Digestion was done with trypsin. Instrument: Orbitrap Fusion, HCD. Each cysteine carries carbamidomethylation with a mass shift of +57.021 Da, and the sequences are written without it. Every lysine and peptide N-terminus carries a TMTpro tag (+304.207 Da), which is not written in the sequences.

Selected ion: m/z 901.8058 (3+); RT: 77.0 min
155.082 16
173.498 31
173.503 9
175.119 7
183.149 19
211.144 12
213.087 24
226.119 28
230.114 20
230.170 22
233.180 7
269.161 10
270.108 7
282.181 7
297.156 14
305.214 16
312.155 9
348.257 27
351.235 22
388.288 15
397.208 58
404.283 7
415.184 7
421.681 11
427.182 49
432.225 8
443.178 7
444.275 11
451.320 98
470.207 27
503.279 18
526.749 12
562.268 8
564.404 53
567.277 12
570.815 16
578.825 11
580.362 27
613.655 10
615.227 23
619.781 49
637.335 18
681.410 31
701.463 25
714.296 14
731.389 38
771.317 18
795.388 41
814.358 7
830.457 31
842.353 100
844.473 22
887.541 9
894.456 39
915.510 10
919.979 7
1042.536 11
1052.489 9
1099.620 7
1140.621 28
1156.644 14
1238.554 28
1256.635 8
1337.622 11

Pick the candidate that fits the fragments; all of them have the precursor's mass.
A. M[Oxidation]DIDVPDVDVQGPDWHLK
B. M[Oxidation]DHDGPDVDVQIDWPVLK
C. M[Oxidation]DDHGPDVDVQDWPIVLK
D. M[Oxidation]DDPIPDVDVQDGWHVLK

M[Oxidation]DIDVPDVDVQGPDWHLK, option A. In terms of matched b and y ions, the counts are 12 for A, 3 for B, 3 for C and 3 for D.

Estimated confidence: 0.99
Assignments: internal-GPD at 270.108, tag ion at 305.214, internal-DVP at 312.155, y3^2 at 351.235, internal-DVPD at 427.182, y4^2 at 444.275, y1 at 451.320, b2-CH4SO at 503.279, y2 at 564.404, b2 at 567.277, y7^2 at 578.825, y3 at 701.463, b4-CH4SO at 731.389, b4 at 795.388, b5-CH4SO at 830.457, y4 at 887.541, b5 at 894.456, b7-CH4SO at 1042.536, y6 at 1099.620, y7 at 1156.644, b9-CH4SO at 1256.635